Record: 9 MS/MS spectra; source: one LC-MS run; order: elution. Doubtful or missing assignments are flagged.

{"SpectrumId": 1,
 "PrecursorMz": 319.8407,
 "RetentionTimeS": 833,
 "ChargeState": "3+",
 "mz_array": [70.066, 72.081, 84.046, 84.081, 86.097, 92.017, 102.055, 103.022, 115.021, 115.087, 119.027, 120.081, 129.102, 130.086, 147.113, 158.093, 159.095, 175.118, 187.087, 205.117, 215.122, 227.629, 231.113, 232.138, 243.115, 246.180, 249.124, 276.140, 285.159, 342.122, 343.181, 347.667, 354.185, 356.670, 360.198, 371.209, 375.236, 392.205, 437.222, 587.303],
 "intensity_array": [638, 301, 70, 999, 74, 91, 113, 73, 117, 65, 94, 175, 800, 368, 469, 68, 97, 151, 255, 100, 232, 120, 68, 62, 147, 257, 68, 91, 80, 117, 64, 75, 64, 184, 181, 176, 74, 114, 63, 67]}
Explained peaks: none made
Call: not identified

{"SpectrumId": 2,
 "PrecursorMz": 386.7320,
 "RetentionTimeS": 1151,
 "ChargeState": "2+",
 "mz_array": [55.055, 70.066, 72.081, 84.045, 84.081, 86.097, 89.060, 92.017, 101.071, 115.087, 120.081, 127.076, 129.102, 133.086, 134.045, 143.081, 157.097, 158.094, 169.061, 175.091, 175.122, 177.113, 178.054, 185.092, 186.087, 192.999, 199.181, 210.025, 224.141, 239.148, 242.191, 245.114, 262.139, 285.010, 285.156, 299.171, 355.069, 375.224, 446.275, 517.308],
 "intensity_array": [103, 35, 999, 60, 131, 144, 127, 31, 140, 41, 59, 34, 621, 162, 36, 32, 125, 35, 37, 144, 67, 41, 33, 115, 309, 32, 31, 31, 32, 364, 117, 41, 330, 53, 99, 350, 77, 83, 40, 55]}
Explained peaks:
  134.045 y1 +D
  262.139 y2 +K
  375.224 y3 +L
  157.097 b2 +VG
  285.156 b3 +Q
  245.114 y2-NH3
  129.102 a2
  186.087 int GQ
  299.171 int GQL
  72.081 Imm-V
  84.045 Imm-Q-NH3
  84.081 Imm-K-NH3
  86.097 Imm-L/I
  101.071 Imm-Q
Call: VGQLLKD (confidence 90%)
Molecular formula: C34H61N9O11; Share of listed intensity explained: 64%; Backbone bonds with an ion: 5 of 6; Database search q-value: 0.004; Organism: Mus musculus; Peptide ends: one end was not made by the enzyme

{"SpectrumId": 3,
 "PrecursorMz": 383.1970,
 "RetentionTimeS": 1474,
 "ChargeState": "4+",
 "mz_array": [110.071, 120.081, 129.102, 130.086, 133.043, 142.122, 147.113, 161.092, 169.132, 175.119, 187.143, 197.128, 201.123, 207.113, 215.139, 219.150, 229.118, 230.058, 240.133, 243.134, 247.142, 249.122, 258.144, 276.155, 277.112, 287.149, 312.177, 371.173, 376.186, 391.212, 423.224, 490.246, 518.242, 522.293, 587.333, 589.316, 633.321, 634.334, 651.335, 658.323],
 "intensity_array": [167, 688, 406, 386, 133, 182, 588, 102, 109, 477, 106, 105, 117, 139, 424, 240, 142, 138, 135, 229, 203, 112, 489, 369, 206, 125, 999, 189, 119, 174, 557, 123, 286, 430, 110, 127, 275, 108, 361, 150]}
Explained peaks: none made
Call: none found

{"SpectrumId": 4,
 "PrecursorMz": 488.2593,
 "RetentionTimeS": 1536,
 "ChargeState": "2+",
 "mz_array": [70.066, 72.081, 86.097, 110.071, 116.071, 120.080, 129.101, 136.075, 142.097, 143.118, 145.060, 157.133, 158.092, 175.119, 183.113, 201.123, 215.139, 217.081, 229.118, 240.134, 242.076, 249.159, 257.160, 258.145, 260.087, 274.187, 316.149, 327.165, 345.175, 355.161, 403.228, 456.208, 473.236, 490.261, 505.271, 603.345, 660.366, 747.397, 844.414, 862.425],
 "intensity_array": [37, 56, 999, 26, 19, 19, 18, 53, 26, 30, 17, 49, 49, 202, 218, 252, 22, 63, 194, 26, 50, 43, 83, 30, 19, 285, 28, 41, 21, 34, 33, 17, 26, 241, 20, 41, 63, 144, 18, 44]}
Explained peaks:
  175.119 y1 +R
  274.187 y2 +V
  403.228 y3 +E
  490.261 y4 +S
  603.345 y5 +I
  660.366 y6 +G
  747.397 y7 +S
  862.425 y8 +D
  229.118 b2 +LD
  316.149 b3 +S
  158.092 y1-NH3
  257.160 y2-NH3
  473.236 y4-NH3
  844.414 y8-H2O
  355.161 b4-H2O
  201.123 a2
  145.060 int SG
  217.081 int SE
  240.134 int SGI-H2O
  242.076 int DSG-H2O
  258.145 int SGI
  260.087 int DSG
  345.175 int SGIS
  72.081 Imm-V
  86.097 Imm-L/I
Call: LDSGISEVR (confidence 99%)
Molecular formula: C40H70N12O16; Share of listed intensity explained: 83%; Backbone bonds with an ion: 8 of 8; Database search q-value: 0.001; Organism: Mus musculus; Peptide ends: one end was not made by the enzyme

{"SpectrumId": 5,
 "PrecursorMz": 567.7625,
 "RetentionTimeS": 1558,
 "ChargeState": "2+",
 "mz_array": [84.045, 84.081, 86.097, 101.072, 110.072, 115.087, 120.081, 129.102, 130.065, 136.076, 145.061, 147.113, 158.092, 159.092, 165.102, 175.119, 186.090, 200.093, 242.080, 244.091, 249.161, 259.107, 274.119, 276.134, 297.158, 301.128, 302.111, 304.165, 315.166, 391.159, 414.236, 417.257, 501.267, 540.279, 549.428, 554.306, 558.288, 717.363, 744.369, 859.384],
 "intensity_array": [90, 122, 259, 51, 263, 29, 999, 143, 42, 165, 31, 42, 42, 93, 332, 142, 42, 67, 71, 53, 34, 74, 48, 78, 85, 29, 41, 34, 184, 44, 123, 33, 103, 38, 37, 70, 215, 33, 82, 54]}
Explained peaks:
  147.113 y1 +K
  315.166 y3 +D[-18.0106]A
  414.236 y4 +V
  501.267 y5 +S
  558.288 y6 +G
  744.369 y7 +W
  859.384 y8 +D
  276.134 b2 +FQ
  391.159 b3 +D
  129.102 y1-H2O
  297.158 y3-H2O
  540.279 y6-H2O
  259.107 b2-NH3
  145.061 int GS
  244.091 int QD
  274.119 int DW-CO
  302.111 int DW
  84.045 Imm-Q-NH3
  84.081 Imm-K-NH3
  101.072 Imm-Q
  120.081 Imm-F
  159.092 Imm-W
Call: FQDWGSVD[-18.0106]AK (confidence 85%)
Molecular formula: C52H71N13O16; Share of listed intensity explained: 62%; Backbone bonds with an ion: 7 of 9; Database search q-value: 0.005; Organism: Mus musculus

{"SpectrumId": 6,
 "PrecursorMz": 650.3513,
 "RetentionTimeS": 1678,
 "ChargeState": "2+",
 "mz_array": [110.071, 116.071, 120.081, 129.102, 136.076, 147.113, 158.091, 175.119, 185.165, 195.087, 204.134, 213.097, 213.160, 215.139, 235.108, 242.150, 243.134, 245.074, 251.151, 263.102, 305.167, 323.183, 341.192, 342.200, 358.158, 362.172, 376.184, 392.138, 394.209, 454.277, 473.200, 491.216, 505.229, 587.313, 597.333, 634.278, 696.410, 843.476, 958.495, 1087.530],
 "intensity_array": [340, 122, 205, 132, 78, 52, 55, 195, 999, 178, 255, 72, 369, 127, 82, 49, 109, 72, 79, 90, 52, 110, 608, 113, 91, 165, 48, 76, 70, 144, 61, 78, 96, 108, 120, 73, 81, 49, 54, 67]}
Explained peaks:
  147.113 y1 +K
  204.134 y2 +G
  341.192 y3 +H
  454.277 y4 +I
  597.333 y5 +E[+14.0157]
  696.410 y6 +V
  843.476 y7 +F
  958.495 y8 +D
  1087.530 y9 +E
  213.160 b2 +VL
  342.200 b3 +E
  129.102 y1-H2O
  323.183 y3-H2O
  185.165 a2
  195.087 int HG
  215.139 int LE-CO
  235.108 int DF-CO
  243.134 int LE
  251.151 int IH
  263.102 int DF
  358.158 int LED
  362.172 int DFV
  394.209 int E[+14.0157]IH
  491.216 int EDFV
  505.229 int LEDF
  110.071 Imm-H
  120.081 Imm-F
Call: VLEDFVE[+14.0157]IHGK (confidence 90%)
Molecular formula: C60H94N14O18; Share of listed intensity explained: 82%; Backbone bonds with an ion: 9 of 10; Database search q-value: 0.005; Organism: Mus musculus

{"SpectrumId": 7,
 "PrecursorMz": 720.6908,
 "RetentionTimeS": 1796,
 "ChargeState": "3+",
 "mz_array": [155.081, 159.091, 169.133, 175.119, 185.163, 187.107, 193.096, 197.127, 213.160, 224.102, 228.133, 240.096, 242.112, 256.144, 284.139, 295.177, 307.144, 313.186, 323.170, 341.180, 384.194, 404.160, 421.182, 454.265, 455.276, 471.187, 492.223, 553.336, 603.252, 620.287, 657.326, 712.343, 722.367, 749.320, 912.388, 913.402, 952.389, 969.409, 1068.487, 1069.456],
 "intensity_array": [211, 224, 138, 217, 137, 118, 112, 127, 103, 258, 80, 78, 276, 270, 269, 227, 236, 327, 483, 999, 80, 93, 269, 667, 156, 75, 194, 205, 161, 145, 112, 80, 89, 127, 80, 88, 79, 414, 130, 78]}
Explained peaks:
  307.144 y2 +C[+57.0215]K
  421.182 y3 +N
  492.223 y4 +A
  620.287 y5 +Q
  749.320 y6 +E
  912.388 y7 +Y
  969.409 y8 +G
  1068.487 y9 +V
  155.081 b2 +[+26.0157]-AG
  242.112 b3 +S
  341.180 b4 +V
  454.265 b5 +L
  553.336 b6 +V
  404.160 y3-NH3
  603.252 y5-NH3
  952.389 y8-NH3
  224.102 b3-H2O
  323.170 b4-H2O
  313.186 a4
  185.163 int VL-CO
  187.107 int SV
  213.160 int VL
  228.133 int VQ
  256.144 int PW-CO
  284.139 int PW
  159.091 Imm-W
Call: [+26.0157]-AGSVLVQAGPWVGYEQANC[+57.0215]K (confidence 90%)
Share of listed intensity explained: 80%; Backbone bonds with an ion: 13 of 19; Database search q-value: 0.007; Organism: Mus musculus

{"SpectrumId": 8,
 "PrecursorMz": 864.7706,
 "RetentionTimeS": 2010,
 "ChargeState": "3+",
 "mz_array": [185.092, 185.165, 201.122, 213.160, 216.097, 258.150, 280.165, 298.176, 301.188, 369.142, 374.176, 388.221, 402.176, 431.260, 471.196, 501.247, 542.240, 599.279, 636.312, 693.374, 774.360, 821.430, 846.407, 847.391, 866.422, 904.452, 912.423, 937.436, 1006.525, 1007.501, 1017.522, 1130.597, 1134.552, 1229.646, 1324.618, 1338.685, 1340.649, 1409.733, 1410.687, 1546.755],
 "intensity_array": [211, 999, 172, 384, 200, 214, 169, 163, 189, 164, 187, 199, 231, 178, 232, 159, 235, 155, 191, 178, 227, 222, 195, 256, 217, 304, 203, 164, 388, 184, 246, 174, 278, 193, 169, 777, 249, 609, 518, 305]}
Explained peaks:
  431.260 y3 +LE[+14.0157]R
  1006.525 y8
  1338.685 y11 +GFQ
  1409.733 y12 +A
  1546.755 y13 +H
  213.160 b2 +VL
  185.165 a2
  216.097 int SGA
  402.176 int SGAW
  471.196 int GFEH
Call: VLSGAWVGFEHAGFQGQQYVLE[+14.0157]R (confidence 40%)

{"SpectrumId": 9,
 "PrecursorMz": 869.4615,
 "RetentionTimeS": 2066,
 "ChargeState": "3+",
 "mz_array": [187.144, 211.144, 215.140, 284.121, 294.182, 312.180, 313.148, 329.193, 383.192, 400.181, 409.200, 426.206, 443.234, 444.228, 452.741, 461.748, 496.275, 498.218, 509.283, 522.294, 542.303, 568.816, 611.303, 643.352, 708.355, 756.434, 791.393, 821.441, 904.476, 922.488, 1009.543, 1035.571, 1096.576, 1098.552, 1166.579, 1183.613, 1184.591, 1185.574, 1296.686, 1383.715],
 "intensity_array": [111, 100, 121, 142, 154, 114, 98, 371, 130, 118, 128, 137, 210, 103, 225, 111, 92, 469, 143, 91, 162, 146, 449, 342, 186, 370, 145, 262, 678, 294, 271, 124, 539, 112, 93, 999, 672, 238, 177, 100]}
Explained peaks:
  329.193 y3 +GPR
  443.234 y4 +N
  542.303 y5 +V
  643.352 y6 +T
  756.434 y7 +L
  1009.543 y10 +D[-18.0106]GV
  1096.576 y11 +S
  1183.613 y12 +S
  1296.686 y13 +L
  1383.715 y14 +S
  211.144 b2 +IP
  496.275 b5 +ADV
  611.303 b6 +D
  708.355 b7 +P
  821.441 b8 +L
  922.488 b9 +T
  1035.571 b10 +I
  426.206 y4-NH3
  1166.579 y12-NH3
  904.476 b9-H2O
  187.144 int LT-CO
  215.140 int LT
  383.192 int PADV
  498.218 int PADVD
Call: IPADVDPLTITSSLSSD[-18.0106]GVLTVNGPR (confidence 85%)
Molecular formula: C113H188N30O40; Share of listed intensity explained: 71%; Backbone bonds with an ion: 17 of 25; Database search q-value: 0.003; Organism: Mus musculus

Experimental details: Taxonomy: Mus musculus. The study asks how diabetes changes the retinal proteome and O-glycoproteome in mice. Retinas from streptozotocin-induced diabetic and vehicle-treated control mice were taken 12 weeks after injection and analysed by global GeLC-MS/MS proteomics, with a separate O-glycan enriched workflow. Recorded for this sample: strain: C57BL/6J; material: retina; extract: global proteome (no glycan enrichment). Protease for the digest: trypsin. Instrument: LTQ Orbitrap Velos (fragmentation by HCD).